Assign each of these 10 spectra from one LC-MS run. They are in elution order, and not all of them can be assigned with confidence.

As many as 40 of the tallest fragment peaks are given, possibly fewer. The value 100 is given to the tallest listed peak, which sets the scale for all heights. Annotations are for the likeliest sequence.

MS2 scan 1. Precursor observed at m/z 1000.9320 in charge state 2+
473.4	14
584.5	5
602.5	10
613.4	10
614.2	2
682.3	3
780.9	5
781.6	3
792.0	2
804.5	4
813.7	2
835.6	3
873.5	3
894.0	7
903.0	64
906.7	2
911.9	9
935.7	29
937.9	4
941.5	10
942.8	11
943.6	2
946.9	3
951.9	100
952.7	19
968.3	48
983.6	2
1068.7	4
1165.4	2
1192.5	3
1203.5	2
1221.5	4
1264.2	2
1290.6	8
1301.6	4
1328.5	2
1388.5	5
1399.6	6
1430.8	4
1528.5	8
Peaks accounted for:
| m/z | ion |
|---|---|
| 473.4 | y2 |
| 602.5 | y3 |
| 804.5 | y5 |
| 1221.5 | y8 |
| 1388.5 | y9 |
| 613.4 | b3 |
| 1399.6 | b9 |
| 1528.5 | b10 |
| 584.5 | y3-H2O |
| 873.5 | y6-H3PO4 |
| 1203.5 | y8-H2O |
| 1290.6 | y9-H3PO4 |
| 682.3 | b4-H3PO4 |
| 1301.6 | b9-H3PO4 |
| 1430.8 | b10-H3PO4 |
| 951.9 | prec-H3PO4²⁺ |
| 614.2 | b3+i |
Proposed sequence: [TMT6plex]-MHDS[Phospho]HLS[Phospho]SDEPK[TMT6plex] (prob. 90%); or [TMT6plex]-MHDS[Phospho]HLSS[Phospho]DEPK[TMT6plex] (prob. 10%)
Localization is not certain.
Mods: a TMT 6/10/11-plex tag on the N-terminus, phosphorylation on S4, phosphorylation on S7 and a TMT 6/10/11-plex tag on K12; Formula: C72[13C]8H129N19[15N]2O32P2S; Error: -1.2 ppm; Cleavages seen: 5 of 11; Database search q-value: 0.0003; Order not fixed by the main ion series: M1-D3, H5-S7, S8-D9, P11-K12

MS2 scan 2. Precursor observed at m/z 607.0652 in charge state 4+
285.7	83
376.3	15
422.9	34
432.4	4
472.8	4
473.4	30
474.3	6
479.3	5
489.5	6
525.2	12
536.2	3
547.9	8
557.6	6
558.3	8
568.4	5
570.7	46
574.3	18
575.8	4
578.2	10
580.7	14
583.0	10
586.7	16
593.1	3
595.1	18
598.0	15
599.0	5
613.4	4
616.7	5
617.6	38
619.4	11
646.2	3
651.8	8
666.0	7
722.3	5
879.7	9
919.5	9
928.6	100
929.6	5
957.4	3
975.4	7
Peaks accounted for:
| m/z | ion |
|---|---|
| 376.3 | y1 |
| 473.4 | y2 |
| 570.7 | y3 |
| 285.7 | y3²⁺ |
| 547.9 | y9²⁺ |
| 432.4 | b2 |
| 575.8 | b6²⁺ |
| 928.6 | b13²⁺ |
| 617.6 | b7-H3PO4²⁺ |
| 666.0 | b8-H3PO4²⁺ |
| 879.7 | b13-H3PO4²⁺ |
| 919.5 | b13-H2O²⁺ |
| 583.0 | prec-H3PO4⁴⁺ |
| 474.3 | y2+i |
Proposed sequence: [TMT6plex]-TTPS[Phospho]PK[TMT6plex]T[Phospho]PPGSGEPPK[TMT6plex] (prob. 65%); or [TMT6plex]-TT[Phospho]PSPK[TMT6plex]T[Phospho]PPGSGEPPK[TMT6plex] (prob. 10%)
Localization is not certain.

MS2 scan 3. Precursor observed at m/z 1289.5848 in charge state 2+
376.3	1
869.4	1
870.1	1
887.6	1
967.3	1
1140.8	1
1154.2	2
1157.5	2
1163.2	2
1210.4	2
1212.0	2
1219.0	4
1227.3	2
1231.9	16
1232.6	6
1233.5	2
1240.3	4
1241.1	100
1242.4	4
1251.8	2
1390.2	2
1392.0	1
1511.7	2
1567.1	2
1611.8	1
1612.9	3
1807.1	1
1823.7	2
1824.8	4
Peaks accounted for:
| m/z | ion |
|---|---|
| 376.3 | y1 |
| 869.4 | b6-H3PO4 |
| 1824.8 | b13-NH3 |
Proposed sequence: [TMT6plex]-TTRS[Phospho]PDTSAYC[Carbamidomethyl]YETMEK[TMT6plex] (prob. 40%); or [TMT6plex]-TT[Phospho]RSPDTSAYC[Carbamidomethyl]YETMEK[TMT6plex] (prob. 5%); or [TMT6plex]-T[Phospho]TRSPDTSAYC[Carbamidomethyl]YETMEK[TMT6plex] (prob. 5%)
Localization is not certain.

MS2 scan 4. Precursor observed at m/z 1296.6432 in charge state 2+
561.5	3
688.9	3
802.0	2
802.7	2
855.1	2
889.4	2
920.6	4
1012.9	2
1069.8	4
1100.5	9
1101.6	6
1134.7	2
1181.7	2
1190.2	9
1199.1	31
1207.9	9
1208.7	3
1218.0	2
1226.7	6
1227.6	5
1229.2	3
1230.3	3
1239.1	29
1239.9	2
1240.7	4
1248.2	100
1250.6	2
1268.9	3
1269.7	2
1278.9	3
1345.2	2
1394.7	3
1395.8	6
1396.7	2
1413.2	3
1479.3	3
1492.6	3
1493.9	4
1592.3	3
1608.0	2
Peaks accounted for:
| m/z | ion |
|---|---|
| 1268.9 | y7 |
| 1492.6 | y9 |
| 1100.5 | b8 |
| 1394.7 | y9-H3PO4 |
| 1226.7 | b10-H3PO4 |
| 561.5 | a3 |
| 1101.6 | b8+i |
| 1227.6 | b10-H3PO4+i |
Proposed sequence: [TMT6plex]-TEEVLSPDGS[Phospho]PSK[TMT6plex]S[Phospho]PSK[TMT6plex] (prob. 40%); or [TMT6plex]-TEEVLSPDGSPS[Phospho]K[TMT6plex]S[Phospho]PSK[TMT6plex] (prob. 15%); or [TMT6plex]-TEEVLSPDGS[Phospho]PSK[TMT6plex]SPS[Phospho]K[TMT6plex] (prob. 15%); or [TMT6plex]-TEEVLSPDGS[Phospho]PS[Phospho]K[TMT6plex]SPSK[TMT6plex] (prob. 10%)
Localization is not certain.

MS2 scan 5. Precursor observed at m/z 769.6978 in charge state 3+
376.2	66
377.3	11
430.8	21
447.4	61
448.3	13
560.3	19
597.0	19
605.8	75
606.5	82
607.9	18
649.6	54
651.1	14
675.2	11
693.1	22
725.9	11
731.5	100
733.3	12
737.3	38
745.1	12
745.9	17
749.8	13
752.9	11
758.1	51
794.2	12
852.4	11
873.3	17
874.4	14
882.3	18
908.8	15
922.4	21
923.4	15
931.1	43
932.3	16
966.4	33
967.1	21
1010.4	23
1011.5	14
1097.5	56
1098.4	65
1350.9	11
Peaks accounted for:
| m/z | ion |
|---|---|
| 376.2 | y1 |
| 447.4 | y2 |
| 560.3 | y3 |
| 605.8 | y9²⁺ |
| 649.6 | y10²⁺ |
| 693.1 | y11²⁺ |
| 794.2 | b5 |
| 1010.4 | b7 |
| 1097.5 | b8 |
| 733.3 | b12²⁺ |
| 931.1 | b15²⁺ |
| 966.4 | b16²⁺ |
| 737.3 | prec-H3PO4³⁺ |
| 377.3 | y1+i |
| 448.3 | y2+i |
| 1011.5 | b7+i |
Proposed sequence: [TMT6plex]-DSFSQESSPSSPS[Phospho]DLAK[TMT6plex] (prob. 45%); or [TMT6plex]-DSFSQESSPSS[Phospho]PSDLAK[TMT6plex] (prob. 45%); or [TMT6plex]-DSFSQESSPS[Phospho]SPSDLAK[TMT6plex] (prob. 5%)
Localization is not certain.

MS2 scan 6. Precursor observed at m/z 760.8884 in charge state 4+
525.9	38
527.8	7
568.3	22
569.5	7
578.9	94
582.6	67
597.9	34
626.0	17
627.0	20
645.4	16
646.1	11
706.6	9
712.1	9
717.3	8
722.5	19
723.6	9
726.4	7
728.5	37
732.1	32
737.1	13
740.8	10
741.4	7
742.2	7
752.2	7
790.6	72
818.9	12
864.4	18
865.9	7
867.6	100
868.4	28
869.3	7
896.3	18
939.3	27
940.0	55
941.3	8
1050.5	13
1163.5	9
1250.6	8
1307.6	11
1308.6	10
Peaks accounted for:
| m/z | ion |
|---|---|
| 706.6 | y8²⁺ |
| 790.6 | y10²⁺ |
| 818.9 | y11²⁺ |
| 867.6 | y12²⁺ |
| 578.9 | y12³⁺ |
| 896.3 | y13²⁺ |
| 597.9 | y13³⁺ |
| 939.3 | y14²⁺ |
| 627.0 | y14³⁺ |
| 726.4 | y16³⁺ |
| 646.1 | b4 |
| 717.3 | b5 |
| 864.4 | b6 |
| 1050.5 | b7 |
| 525.9 | b7²⁺ |
| 1163.5 | b8 |
| 1250.6 | b9 |
| 626.0 | b9²⁺ |
| 1307.6 | b10 |
| 741.4 | y10-H3PO4²⁺ |
| 722.5 | b12-H2O²⁺ |
| 1308.6 | b10+i |
Proposed sequence: [TMT6plex]-GEETAM[Oxidation]WISGPGPAPSK[TMT6plex]ST[Phospho]PEK[TMT6plex] (prob. 65%); or [TMT6plex]-GEETAM[Oxidation]WISGPGPAPSK[TMT6plex]S[Phospho]TPEK[TMT6plex] (prob. 20%); or [TMT6plex]-GEETAM[Oxidation]WISGPGPAPS[Phospho]K[TMT6plex]STPEK[TMT6plex] (prob. 10%)
Localization is not certain.

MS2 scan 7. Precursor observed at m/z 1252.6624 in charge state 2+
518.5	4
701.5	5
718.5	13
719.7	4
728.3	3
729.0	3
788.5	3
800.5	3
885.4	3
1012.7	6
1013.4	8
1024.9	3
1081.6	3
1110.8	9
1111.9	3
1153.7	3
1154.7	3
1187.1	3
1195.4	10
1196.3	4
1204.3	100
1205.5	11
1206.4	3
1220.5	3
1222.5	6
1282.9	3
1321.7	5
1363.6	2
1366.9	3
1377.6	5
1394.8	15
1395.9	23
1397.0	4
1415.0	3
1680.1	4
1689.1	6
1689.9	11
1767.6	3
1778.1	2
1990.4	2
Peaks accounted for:
| m/z | ion |
|---|---|
| 718.5 | y5 |
| 885.4 | y6 |
| 1013.4 | y7 |
| 1110.8 | y8 |
| 1680.1 | y13 |
| 518.5 | b3 |
| 728.3 | b5 |
| 1153.7 | b9 |
| 1394.8 | b11 |
| 701.5 | y5-NH3 |
| 1012.7 | y8-H3PO4 |
| 1220.5 | y9-H2O |
| 1689.1 | b14-H3PO4 |
| 1366.9 | a11 |
| 719.7 | y5+i |
| 1111.9 | y8+i |
| 1154.7 | b9+i |
Proposed sequence: [TMT6plex]-SNSPLPSIQLQPQS[Phospho]PSASK[TMT6plex] (prob. 85%)
Mods: a TMT 6/10/11-plex tag on the N-terminus, phosphorylation on S14 and a TMT 6/10/11-plex tag on K19; Formula: C100[13C]8H181N26[15N]2O37P; Error: +0.5 ppm; Cleavages seen: 8 of 18; Order not fixed by the main ion series: S1-S3, P4-L5, S7-Q9, L10-Q11, P15-K19

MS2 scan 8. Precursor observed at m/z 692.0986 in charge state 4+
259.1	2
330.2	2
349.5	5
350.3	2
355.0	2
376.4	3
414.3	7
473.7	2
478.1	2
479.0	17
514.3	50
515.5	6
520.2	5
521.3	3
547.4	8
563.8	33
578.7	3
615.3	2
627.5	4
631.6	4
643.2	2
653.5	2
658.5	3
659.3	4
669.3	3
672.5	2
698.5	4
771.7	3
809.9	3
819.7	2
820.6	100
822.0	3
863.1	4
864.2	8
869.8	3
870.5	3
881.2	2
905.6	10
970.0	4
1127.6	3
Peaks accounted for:
| m/z | ion |
|---|---|
| 820.6 | y11²⁺ |
| 547.4 | y11³⁺ |
| 905.6 | y13²⁺ |
| 970.0 | y14²⁺ |
| 627.5 | b5 |
| 479.0 | b8²⁺ |
| 514.3 | b9²⁺ |
| 563.8 | b10²⁺ |
| 658.5 | y9-H3PO4²⁺ |
Proposed sequence: [TMT6plex]-ASPAAAEEAVPEWASC[Carbamidomethyl]LK[TMT6plex]S[Phospho]PR (prob. 80%); or [TMT6plex]-ASPAAAEEAVPEWAS[Phospho]C[Carbamidomethyl]LK[TMT6plex]SPR (prob. 15%)
Localization is not certain.

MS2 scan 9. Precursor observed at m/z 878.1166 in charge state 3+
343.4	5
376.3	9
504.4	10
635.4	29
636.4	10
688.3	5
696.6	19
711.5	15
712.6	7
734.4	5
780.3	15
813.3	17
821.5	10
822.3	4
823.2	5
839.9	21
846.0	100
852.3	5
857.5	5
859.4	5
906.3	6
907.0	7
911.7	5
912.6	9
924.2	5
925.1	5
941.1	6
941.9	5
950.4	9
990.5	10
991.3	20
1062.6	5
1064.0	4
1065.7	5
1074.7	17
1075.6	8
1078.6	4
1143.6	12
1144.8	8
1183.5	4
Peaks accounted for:
| m/z | ion |
|---|---|
| 376.3 | y1 |
| 504.4 | y2 |
| 635.4 | y3 |
| 734.4 | y4 |
| 821.5 | y5 |
| 1078.6 | y7 |
| 696.6 | y10²⁺ |
| 780.3 | y11²⁺ |
| 343.4 | b1 |
| 711.5 | b5 |
| 911.7 | b7 |
| 1074.7 | b8 |
| 912.6 | y14-H3PO4²⁺ |
| 1143.6 | b9-H3PO4 |
| 857.5 | b14-H3PO4²⁺ |
| 941.1 | b15-H2O²⁺ |
| 990.5 | b16-H2O²⁺ |
| 950.4 | b15²⁺ or b16-H3PO4²⁺ |
| 636.4 | y3+i |
| 712.6 | b5+i |
| 822.3 | y5+i |
| 1075.6 | b8+i |
Proposed sequence: [TMT6plex]-LPTAVSLYS[Phospho]PTDEQSVMQK[TMT6plex] (prob. 90%)
Mods: a TMT 6/10/11-plex tag on the N-terminus, phosphorylation on S9 and a TMT 6/10/11-plex tag on K19; Formula: C107[13C]8H189N24[15N]2O39PS; Error: +0.3 ppm; Cleavages seen: 11 of 18; Order not fixed by the main ion series: P2-V5, S6-L7, P10-D12, E13-Q14

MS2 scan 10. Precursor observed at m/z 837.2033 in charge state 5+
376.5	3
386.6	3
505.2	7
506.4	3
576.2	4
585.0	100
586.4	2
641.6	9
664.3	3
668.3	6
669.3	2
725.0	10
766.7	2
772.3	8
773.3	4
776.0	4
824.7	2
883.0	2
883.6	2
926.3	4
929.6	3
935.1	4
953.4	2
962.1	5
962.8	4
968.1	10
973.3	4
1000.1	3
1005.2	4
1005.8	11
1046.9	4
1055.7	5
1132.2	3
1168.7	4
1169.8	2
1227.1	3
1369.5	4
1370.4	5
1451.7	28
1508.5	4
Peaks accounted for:
| m/z | ion |
|---|---|
| 505.2 | y2 |
| 772.3 | y5 |
| 1168.7 | y9 |
| 585.0 | y9²⁺ |
| 641.6 | y10²⁺ |
| 668.3 | b11²⁺ |
| 725.0 | b12²⁺ |
| 883.0 | b15²⁺ |
| 1369.5 | b24²⁺ |
| 586.4 | y3-H2O |
| 773.3 | y5+i |
| 1169.8 | y9+i |
Proposed sequence: [TMT6plex]-GHDLSPLASDILTNTSGS[Phospho]MDEGDDYLPPTTPAVEK[TMT6plex] (prob. 40%); or [TMT6plex]-GHDLSPLASDILTNTS[Phospho]GSMDEGDDYLPPTTPAVEK[TMT6plex] (prob. 20%); or [TMT6plex]-GHDLSPLASDILTNTSGSMDEGDDY[Phospho]LPPTTPAVEK[TMT6plex] (prob. 5%); or [TMT6plex]-GHDLSPLASDILT[Phospho]NTSGSMDEGDDYLPPTTPAVEK[TMT6plex] (prob. 5%)
Localization is not certain.

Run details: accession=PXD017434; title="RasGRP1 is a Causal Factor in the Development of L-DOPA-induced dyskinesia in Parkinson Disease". The sample originates from Mus musculus. Conditions of this sample: material: striatum; treatment: L-DOPA; extract: phosphopeptide enrichment (Fe-NTA). The peptides come from proteins digested with trypsin. Mass spectrometer Orbitrap Fusion, fragmentation CID. Fragments were measured at unit resolution, so match them within 0.5 m/z.